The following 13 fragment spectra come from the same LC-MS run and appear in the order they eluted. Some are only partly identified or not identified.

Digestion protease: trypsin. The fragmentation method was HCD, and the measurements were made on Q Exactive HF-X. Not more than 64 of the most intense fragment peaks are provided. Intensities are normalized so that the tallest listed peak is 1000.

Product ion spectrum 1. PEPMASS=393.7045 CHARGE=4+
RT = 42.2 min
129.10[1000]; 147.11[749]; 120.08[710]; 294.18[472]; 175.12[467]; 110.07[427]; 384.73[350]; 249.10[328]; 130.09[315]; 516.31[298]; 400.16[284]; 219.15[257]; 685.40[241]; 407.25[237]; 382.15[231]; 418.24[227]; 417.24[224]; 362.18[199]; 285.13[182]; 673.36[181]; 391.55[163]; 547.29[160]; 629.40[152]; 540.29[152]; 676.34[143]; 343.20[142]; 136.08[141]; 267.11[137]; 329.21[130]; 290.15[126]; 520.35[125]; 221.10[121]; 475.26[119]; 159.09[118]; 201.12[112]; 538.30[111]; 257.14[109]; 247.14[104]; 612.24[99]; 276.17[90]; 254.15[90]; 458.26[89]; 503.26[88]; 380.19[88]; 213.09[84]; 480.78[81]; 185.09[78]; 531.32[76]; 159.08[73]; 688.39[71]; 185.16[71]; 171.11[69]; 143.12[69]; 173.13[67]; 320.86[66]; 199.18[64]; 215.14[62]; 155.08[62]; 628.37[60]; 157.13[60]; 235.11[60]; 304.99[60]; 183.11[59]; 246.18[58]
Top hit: HFDPDFKGPVK(me)DR
Match confidence: toss-up
Not ruled out: HFDPDFKGPVKD(me)R (long shot)
Measured neutral mass: 1570.789 Da
Peak assignments for the first candidate: 110.07: immonium H, 120.08: immonium F, 175.12: y1, 254.15: internal-GPV, 257.14: a2, 285.13: b2, 290.15: y2, 320.86: y8^3+, 343.20: y6^2+, 382.15: b3-H2O, 391.55: y10^3+, 400.16: b3, 407.25: y7^2+, 480.78: y8^2+, 531.32: y4, 538.30: y9^2+, 612.24: b5, 628.37: y5, 685.40: y6

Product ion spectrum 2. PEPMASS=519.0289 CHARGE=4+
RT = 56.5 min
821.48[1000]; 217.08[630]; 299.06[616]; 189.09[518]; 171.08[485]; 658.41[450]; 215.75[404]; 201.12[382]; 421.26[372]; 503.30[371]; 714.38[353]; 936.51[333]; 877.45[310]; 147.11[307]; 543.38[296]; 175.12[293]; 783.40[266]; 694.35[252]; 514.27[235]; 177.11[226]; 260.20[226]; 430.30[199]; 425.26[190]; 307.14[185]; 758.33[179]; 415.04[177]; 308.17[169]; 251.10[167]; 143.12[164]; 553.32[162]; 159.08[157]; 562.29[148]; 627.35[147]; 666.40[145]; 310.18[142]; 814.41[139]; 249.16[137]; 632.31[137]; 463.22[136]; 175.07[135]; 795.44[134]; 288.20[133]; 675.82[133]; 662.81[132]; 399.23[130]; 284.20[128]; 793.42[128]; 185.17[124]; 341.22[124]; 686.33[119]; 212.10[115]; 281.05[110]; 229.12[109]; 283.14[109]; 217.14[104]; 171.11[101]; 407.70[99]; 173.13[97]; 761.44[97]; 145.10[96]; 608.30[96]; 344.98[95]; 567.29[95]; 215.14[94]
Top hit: HGLLVPNTTTDQELQHIR picked at isotope +1
Match confidence: very likely
Chemical formula: C89H146N28O29
Theoretical neutral mass: 2071.0811 Da
Measured neutral mass: 2072.086 Da (M+1 peak)
Peak assignments: 175.12: y1, 288.20: y2, 308.17: b3, 421.26: b4, 425.26: y3, 514.27: parent-H2O^4+, 553.32: y4, 666.40: y5, 714.38: b7-NH3, 795.44: y6

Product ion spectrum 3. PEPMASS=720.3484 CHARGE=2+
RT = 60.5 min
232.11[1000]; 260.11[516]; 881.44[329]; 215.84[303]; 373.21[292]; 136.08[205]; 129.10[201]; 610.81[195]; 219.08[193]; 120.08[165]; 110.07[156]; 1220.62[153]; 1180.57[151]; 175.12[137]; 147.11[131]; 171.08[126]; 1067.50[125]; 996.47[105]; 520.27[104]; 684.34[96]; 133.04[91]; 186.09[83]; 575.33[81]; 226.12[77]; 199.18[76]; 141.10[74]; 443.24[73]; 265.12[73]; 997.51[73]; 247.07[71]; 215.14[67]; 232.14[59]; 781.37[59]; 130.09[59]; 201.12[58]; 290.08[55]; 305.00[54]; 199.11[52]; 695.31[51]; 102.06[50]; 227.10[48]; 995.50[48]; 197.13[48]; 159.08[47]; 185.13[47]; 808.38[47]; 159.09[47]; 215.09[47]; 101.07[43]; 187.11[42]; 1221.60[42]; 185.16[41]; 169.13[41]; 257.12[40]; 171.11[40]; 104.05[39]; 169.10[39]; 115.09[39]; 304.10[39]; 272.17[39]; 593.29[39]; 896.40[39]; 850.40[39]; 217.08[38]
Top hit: no confident match
Measured neutral mass: 1438.682 Da

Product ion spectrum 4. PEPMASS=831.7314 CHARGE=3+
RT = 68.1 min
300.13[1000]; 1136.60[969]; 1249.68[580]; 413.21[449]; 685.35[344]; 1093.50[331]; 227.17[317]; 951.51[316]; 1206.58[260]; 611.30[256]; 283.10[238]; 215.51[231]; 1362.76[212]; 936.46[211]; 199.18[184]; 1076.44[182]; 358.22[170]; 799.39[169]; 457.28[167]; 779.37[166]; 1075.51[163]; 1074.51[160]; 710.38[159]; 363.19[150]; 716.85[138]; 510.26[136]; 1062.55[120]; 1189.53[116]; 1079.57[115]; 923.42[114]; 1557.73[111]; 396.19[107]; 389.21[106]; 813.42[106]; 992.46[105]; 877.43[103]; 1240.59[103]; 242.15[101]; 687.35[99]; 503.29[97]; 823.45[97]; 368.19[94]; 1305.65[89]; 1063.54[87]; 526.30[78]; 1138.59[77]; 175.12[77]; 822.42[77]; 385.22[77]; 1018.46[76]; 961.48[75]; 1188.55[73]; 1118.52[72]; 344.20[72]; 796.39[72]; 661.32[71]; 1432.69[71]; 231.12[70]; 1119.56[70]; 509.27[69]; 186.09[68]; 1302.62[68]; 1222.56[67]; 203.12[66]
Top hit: ERDVDAIHPGYGFLSEQADFAR
Match confidence: toss-up
Measured neutral mass: 2492.172 Da
Peak assignments: 175.12: y1, 779.37: y14^2+, 799.39: b7, 923.42: y8, 936.46: b8, 1240.59: y11, 1557.73: y14

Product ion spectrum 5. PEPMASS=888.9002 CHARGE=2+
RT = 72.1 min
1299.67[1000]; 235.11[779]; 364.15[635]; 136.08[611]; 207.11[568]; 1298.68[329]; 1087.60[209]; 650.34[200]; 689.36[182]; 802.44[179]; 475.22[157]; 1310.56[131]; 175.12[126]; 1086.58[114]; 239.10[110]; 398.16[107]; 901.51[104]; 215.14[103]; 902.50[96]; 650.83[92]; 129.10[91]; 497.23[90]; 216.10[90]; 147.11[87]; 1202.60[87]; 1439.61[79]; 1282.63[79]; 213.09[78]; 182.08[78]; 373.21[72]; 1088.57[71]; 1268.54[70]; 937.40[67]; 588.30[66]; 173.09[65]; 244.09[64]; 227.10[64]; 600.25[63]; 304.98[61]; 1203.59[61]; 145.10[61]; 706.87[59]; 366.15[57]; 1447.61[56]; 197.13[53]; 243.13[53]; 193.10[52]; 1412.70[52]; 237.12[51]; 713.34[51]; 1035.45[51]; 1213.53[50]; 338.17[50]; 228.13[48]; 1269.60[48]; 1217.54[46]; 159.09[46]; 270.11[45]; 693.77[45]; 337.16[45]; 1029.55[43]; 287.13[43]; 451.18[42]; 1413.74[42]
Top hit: ATYDFELGHYAGNVGY
Match confidence: likely
Measured neutral mass: 1775.786 Da
Peak assignments: 136.08: immonium Y, 145.10: a2, 173.09: b2, 182.08: y1, 239.10: y2, 338.17: y3, 451.18: b4, 937.40: y9, 1268.54: b11, 1439.61: b13

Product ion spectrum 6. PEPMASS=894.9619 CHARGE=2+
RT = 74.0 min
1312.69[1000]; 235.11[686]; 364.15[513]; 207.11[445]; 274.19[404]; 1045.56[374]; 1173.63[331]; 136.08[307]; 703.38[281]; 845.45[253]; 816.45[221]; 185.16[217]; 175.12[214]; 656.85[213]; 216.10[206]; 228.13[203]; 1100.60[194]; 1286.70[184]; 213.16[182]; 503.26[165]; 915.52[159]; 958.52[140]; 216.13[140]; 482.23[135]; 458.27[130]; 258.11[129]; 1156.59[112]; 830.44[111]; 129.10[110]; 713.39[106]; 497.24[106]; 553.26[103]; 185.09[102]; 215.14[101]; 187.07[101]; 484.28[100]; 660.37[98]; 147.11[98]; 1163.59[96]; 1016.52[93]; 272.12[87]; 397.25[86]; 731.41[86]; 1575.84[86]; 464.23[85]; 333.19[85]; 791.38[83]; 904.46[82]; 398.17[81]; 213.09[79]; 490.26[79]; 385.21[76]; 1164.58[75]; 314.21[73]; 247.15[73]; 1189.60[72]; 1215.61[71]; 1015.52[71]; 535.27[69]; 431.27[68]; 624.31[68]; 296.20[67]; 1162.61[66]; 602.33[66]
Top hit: AYELPDGQVITIGNE(me)R
Match confidence: very likely
Chemical formula: C78H125N21O27
Theoretical neutral mass: 1787.9054 Da
Measured neutral mass: 1787.909 Da
Peak assignments: 136.08: immonium Y, 175.12: y1, 185.09: internal-PD-CO, 185.16: internal-VI-CO, 207.11: a2, 213.09: internal-PD, 213.16: internal-VI, 215.14: internal-IT, 228.13: internal-QV, 235.11: b2, 258.11: internal-NE(me), 296.20: internal-VIT-H2O, 314.21: internal-VIT, 364.15: b3, 398.17: internal-PDGQ, 458.27: y8^2+, 497.24: internal-PDGQV, 602.33: y5, 656.85: y12^2+, 703.38: y6, 713.39: y13^2+, 816.45: y7, 915.52: y8, 1100.60: y10, 1215.61: y11, 1312.69: y12

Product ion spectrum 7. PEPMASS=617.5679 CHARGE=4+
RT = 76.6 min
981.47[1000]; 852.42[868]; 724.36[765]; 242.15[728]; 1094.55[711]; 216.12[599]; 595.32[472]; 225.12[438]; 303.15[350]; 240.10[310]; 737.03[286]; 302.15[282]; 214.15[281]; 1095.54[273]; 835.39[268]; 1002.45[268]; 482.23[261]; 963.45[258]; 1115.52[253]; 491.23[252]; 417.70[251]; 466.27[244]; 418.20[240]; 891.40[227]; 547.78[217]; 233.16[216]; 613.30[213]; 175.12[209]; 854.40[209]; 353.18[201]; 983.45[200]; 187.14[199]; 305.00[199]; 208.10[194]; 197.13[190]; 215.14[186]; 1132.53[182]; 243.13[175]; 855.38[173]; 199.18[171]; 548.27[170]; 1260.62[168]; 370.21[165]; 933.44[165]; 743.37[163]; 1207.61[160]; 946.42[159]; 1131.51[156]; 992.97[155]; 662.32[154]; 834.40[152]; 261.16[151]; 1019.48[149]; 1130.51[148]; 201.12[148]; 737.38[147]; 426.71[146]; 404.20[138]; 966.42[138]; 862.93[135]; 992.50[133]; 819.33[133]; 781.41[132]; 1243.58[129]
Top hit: unknown
Measured neutral mass: 2466.242 Da

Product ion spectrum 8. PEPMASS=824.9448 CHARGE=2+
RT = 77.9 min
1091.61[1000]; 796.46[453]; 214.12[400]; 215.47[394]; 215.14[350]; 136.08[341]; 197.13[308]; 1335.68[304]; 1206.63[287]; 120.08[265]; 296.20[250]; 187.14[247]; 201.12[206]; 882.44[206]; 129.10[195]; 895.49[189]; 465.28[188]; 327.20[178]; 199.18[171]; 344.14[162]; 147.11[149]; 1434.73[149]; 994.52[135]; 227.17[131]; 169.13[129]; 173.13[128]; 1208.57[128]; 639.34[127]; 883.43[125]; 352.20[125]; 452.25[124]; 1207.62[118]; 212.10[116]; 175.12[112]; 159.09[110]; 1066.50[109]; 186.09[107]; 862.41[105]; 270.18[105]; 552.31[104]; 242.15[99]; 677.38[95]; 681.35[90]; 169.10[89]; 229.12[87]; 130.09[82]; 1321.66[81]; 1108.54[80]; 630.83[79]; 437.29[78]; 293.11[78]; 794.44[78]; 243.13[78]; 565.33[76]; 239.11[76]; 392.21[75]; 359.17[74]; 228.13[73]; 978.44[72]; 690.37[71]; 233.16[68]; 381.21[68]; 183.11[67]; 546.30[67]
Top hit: LTVEDPVTVE(me)YITR
Match confidence: toss-up
Measured neutral mass: 1647.875 Da
Peak assignments: 136.08: immonium Y, 175.12: y1, 187.14: a2, 197.13: b2-H2O, 215.14: b2, 296.20: b3-H2O, 344.14: internal-VED, 546.30: y9^2+, 552.31: y4, 794.44: y6, 895.49: y7, 1091.61: y9, 1206.63: y10, 1335.68: y11, 1434.73: y12

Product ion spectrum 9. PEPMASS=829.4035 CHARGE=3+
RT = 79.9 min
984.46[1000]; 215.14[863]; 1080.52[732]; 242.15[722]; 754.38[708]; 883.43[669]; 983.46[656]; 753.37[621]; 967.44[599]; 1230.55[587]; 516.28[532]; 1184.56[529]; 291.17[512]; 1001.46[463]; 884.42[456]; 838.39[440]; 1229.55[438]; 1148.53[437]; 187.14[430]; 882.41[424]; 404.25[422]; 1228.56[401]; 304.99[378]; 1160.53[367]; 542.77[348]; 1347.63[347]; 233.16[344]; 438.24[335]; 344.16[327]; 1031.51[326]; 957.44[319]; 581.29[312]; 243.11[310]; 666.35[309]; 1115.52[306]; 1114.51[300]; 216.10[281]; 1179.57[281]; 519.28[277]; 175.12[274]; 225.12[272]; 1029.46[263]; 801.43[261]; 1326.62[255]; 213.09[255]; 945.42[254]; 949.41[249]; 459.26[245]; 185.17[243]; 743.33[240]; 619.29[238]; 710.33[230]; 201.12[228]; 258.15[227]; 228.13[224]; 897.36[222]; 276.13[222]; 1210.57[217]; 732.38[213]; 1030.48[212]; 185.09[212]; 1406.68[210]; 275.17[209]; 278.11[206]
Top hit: LQQFFNHNMFVLEQEE(me)YQK
Match confidence: likely
Not ruled out: LQQFFNHNMFVLEQE(me)EYQK (long shot)
Measured neutral mass: 2485.189 Da
Peak assignments for the first candidate: 225.12: b2-NH3, 242.15: b2, 258.15: y2-NH3, 275.17: y2, 438.24: y3, 581.29: y4, 710.33: y5, 838.39: y6, 949.41: y7-H2O, 967.44: y7, 1080.52: y8, 1114.51: y17-NH3^2+, 1160.53: b9, 1179.57: y9, 1406.68: b11

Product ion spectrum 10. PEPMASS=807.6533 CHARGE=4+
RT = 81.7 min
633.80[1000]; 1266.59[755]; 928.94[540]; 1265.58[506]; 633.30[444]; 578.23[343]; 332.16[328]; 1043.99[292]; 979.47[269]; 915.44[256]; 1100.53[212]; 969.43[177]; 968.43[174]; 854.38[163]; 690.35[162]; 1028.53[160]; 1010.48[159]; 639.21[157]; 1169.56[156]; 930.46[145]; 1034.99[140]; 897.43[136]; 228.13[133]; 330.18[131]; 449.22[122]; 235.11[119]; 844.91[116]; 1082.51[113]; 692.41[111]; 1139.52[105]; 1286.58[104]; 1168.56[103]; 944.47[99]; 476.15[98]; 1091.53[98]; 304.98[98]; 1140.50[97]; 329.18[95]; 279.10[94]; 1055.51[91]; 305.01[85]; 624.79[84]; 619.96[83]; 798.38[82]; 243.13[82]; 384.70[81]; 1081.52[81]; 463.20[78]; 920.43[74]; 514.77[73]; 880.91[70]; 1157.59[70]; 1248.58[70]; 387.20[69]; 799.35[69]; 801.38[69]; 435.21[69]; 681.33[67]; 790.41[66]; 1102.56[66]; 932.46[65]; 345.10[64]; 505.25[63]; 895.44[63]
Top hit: VQAGDTLTEILETPATEEQEKE(me)HMTWVK
Match confidence: long shot
Not ruled out: VQAGDTLTEILETPATE(me)EQEKEHMTWVK (long shot); VQAGDTLTEILETPATEE(me)QEKEHMTWVK (long shot); VQAGDTLTEILETPATEEQE(me)KEHMTWVK (long shot)
Measured neutral mass: 3226.584 Da
Peak assignments for the first candidate: 228.13: b2, 387.20: internal-TWV, 844.91: y13^2+, 897.43: b9-H2O, 915.44: b9, 920.43: y15-NH3^2+, 928.94: y15^2+, 944.47: y7, 979.47: y16^2+, 1028.53: b10, 1034.99: y17-H2O^2+, 1043.99: y17^2+, 1091.53: y18-H2O^2+, 1100.53: y18^2+

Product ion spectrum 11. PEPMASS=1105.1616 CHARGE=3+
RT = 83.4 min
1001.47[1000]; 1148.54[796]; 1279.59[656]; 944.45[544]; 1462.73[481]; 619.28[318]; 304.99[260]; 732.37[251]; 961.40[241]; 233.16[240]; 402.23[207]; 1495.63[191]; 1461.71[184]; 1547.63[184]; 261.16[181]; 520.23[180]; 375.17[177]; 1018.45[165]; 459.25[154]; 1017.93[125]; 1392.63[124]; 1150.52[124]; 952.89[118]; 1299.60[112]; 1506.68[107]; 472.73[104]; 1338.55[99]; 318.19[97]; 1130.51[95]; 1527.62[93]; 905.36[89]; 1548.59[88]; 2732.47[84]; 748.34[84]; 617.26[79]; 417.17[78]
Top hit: FPSGLDQKDMHGDSEYNIMFGPDIC(cam)GPGTK
Match confidence: very likely
Chemical formula: C143H213N37O48S3
Theoretical neutral mass: 3312.4526 Da
Measured neutral mass: 3312.463 Da
Specificity: one end was not made by the enzyme
Peak assignments: 375.17: internal-KDM, 402.23: y4, 417.17: internal-FGPD, 459.25: y5, 472.73: y9^2+, 520.23: internal-EYNI, 619.28: y6, 732.37: y7, 944.45: y9, 952.89: b17-NH3^2+, 961.40: b17^2+, 1001.47: y10, 1017.93: b18^2+, 1130.51: y11-H2O, 1148.54: y11, 1279.59: y12, 1506.68: y14

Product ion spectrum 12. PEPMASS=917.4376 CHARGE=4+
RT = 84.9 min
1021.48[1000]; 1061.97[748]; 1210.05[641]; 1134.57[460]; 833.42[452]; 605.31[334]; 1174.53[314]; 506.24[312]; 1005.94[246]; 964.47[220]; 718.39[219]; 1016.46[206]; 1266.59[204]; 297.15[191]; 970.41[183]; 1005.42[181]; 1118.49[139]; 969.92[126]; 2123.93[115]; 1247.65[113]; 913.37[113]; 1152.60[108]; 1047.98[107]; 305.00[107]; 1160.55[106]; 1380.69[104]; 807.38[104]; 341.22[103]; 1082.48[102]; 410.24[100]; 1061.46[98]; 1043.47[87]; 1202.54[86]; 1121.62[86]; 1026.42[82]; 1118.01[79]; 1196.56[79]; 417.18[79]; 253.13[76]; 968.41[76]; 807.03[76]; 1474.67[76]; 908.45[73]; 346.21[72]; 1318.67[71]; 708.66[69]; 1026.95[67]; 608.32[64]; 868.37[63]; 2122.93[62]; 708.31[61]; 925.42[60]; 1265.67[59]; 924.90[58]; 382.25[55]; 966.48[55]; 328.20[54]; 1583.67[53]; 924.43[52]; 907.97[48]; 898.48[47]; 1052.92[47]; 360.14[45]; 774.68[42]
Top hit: AILDC(cam)GFEHPSEVQHEC(cam)IPQAILGMDIVC(cam)QAK picked at isotope +1
Match confidence: very likely
Chemical formula: C157H249N43O50S4
Theoretical neutral mass: 3664.7146 Da
Measured neutral mass: 3665.721 Da (M+1 peak)
Peak assignments: 297.15: internal-PQA, 328.20: y3-H2O, 346.21: y3, 410.24: internal-IPQA, 417.18: internal-LGMD, 506.24: y4, 605.31: y5, 708.31: b18^3+, 718.39: y6, 807.03: b21^3+, 833.42: y7, 925.42: b16^2+, 964.47: y8, 1005.42: b17^2+, 1021.48: y9, 1043.47: b9, 1061.97: b18^2+, 1134.57: y10, 1174.53: b20^2+, 1210.05: b21^2+, 1247.65: y11, 1266.59: b22^2+, 1318.67: y12, 1380.69: y24^2+, 1474.67: b26^2+, 2122.93: b18, 2123.93: b18 isotope

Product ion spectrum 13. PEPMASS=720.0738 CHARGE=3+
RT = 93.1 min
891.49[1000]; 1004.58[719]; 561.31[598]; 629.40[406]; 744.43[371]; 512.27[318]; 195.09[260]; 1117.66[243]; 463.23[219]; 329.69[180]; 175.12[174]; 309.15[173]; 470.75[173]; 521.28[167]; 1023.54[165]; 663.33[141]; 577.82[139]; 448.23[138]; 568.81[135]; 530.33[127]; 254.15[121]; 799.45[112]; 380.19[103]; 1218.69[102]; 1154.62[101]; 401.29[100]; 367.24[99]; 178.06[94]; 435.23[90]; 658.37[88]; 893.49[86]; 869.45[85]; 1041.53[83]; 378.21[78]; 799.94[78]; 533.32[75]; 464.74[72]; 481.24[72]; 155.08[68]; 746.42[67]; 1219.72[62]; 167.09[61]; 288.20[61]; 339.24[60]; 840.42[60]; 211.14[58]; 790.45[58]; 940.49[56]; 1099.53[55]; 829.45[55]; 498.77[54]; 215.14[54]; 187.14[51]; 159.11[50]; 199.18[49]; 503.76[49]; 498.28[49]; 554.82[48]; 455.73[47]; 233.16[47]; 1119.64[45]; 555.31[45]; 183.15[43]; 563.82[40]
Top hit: no reliable match
Measured neutral mass: 2157.200 Da